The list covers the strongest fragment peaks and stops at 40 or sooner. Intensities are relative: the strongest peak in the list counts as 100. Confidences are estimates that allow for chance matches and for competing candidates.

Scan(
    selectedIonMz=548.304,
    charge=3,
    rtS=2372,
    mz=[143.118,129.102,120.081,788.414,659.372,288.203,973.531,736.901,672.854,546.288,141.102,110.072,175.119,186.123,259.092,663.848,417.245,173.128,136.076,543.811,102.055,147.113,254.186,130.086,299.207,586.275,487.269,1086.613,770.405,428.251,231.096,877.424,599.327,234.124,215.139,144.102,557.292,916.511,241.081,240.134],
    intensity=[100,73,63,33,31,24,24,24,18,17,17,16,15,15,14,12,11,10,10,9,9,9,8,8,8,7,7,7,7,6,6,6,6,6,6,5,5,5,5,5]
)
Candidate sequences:
1. (cam)-LKEEIGKELEELR (90%)
PTMs: carbamidomethylation on the N-terminus; Molecular formula: C71H123N19O25; Monoisotopic mass: 1641.8938 Da; Intensity explained: 65%; Bonds covered: 12 of 12; From protein: Apolipoprotein A-IV (APOA4, P06727); Protein positions: 98-110; Protein's organism: Homo sapiens
Assigned peaks:
mz,ion
102.055,E immonium
141.102,b2-H2O++
143.118,a1+
175.119,y1+
186.123,int(GK)
231.096,int(EE-CO)
241.081,int(EE-H2O)
259.092,int(EE)
288.203,y2+
299.207,b2+
417.245,y3+
428.251,b3+
487.269,y8++
543.811,y9++
546.288,y4+
557.292,b4+
599.327,y10-H2O++
659.372,y5+
663.848,y11-H2O++
672.854,y11++
736.901,y12++
770.405,y6-H2O+
788.414,y6+
916.511,y7+
973.531,y8+
1086.613,y9+

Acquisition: The biological source of the sample is Homo sapiens. The sample: material: brain tumor tissue lysate; treatment: immunoprecipitation with anti-ANXA2 antibody; extract: ANXA2 immunoprecipitate, SDS-PAGE separated. The enzyme used for digestion was trypsin. The peptide ions were fragmented by HCD; the mass spectrometer was Q Exactive.